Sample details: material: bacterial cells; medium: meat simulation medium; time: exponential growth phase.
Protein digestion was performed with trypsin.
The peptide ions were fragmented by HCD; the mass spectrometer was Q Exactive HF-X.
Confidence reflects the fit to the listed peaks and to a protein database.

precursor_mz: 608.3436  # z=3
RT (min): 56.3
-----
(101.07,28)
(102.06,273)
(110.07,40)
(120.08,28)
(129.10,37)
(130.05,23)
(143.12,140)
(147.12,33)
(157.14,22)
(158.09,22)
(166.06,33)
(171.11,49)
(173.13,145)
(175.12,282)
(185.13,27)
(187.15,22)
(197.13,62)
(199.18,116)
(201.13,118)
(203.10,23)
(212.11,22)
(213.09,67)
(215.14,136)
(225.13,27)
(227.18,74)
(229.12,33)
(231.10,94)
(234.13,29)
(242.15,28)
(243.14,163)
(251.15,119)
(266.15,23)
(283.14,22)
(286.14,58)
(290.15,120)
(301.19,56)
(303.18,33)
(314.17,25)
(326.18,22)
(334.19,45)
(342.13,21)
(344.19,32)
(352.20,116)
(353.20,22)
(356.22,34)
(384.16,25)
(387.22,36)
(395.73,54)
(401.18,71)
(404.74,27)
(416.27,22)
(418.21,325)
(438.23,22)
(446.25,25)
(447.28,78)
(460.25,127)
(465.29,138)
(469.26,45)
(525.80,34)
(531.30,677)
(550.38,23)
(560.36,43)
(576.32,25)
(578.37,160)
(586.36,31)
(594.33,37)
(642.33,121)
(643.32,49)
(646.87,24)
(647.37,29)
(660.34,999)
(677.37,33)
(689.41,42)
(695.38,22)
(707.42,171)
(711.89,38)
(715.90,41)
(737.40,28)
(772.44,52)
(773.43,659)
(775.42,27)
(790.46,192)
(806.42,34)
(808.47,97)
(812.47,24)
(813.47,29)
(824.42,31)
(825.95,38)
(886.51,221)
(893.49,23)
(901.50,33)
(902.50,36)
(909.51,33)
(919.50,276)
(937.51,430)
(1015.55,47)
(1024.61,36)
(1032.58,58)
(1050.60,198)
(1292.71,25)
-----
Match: IHTIIETELLEIQDR, firm, 98%
PTMs: none | Explained intensity: 81% | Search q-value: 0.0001 | Protein: DNA gyrase subunit A (gyrA, A0AAW9K1X2) | Residues: 464-478 | Neutral mass: 1822.009 Da
Fragment assignments:
Q immonium: 101.07
E immonium: 102.06
H immonium: 110.07
y(1)-NH3: 158.09
y(1): 175.12
internal-TI-CO: 187.15
internal-TI-H2O: 197.13
internal-II-CO: 199.18
internal-ET-CO: 203.10
internal-ET-H2O: 213.09
internal-TI: 215.14
internal-IE-H2O: 225.13
internal-II: 227.18
internal-ET: 231.10
internal-IQ: 242.15
internal-IE: 243.14
b(2): 251.15
y(4)(2+): 266.15
y(2): 290.15
internal-IET-H2O: 326.18
b(3)-H2O: 334.19
internal-IET: 344.19
b(3): 352.20
internal-IIE: 356.22
y(6)(2+): 387.22
b(7)-H2O(2+): 395.73
y(3)-NH3: 401.18
b(7)(2+): 404.74
y(3): 418.21
b(4)-H2O: 447.28
b(8)-H2O(2+): 460.25
b(4): 465.29
b(8)(2+): 469.26
b(9)(2+): 525.80
y(4): 531.30
a(5): 550.38
b(5)-H2O: 560.36
b(5): 578.37
y(5)-H2O: 642.33
b(11)(2+): 646.87
b(11)(2+) 13C: 647.37
y(5): 660.34
b(6)-H2O: 689.41
b(6): 707.42
y(6): 773.43
b(7)-H2O: 790.46
b(7): 808.47
y(7): 886.51
a(8): 909.51
b(8)-H2O: 919.50
b(8): 937.51
y(8): 1015.55
b(9)-H2O: 1032.58
b(9): 1050.60